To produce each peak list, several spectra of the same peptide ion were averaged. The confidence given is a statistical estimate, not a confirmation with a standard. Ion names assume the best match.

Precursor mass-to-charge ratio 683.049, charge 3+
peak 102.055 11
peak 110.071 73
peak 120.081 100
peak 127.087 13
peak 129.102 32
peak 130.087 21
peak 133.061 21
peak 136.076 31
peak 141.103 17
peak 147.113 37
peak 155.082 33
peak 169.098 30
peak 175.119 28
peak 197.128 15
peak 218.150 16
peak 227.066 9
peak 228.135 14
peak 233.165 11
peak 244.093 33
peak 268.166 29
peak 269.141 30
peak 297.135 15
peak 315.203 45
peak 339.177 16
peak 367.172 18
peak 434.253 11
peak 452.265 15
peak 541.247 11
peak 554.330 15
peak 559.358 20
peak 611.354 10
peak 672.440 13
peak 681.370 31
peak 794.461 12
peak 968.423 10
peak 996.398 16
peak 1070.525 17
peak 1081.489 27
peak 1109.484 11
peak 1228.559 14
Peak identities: 147.113 = y1 +K; 559.358 = y6; 672.440 = y7 +I; 169.098 = b2 +AP; 268.166 = b3 +V; 129.102 = y1-H2O; 130.087 = y1-NH3; 141.103 = a2; 120.081 = immonium F
ID: APVIVQFSNGGASFIAGKGVK
Reliability: fairly confident
Modified residues: none; Calculated mass: 2046.1262 Da; Protein: Fructose-bisphosphate aldolase class 2 (fbaA, P0AB71); Location: 55-75; Taxon: Escherichia coli

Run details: In terms of species, the sample is from Escherichia coli. Which fragmentation method? HCD.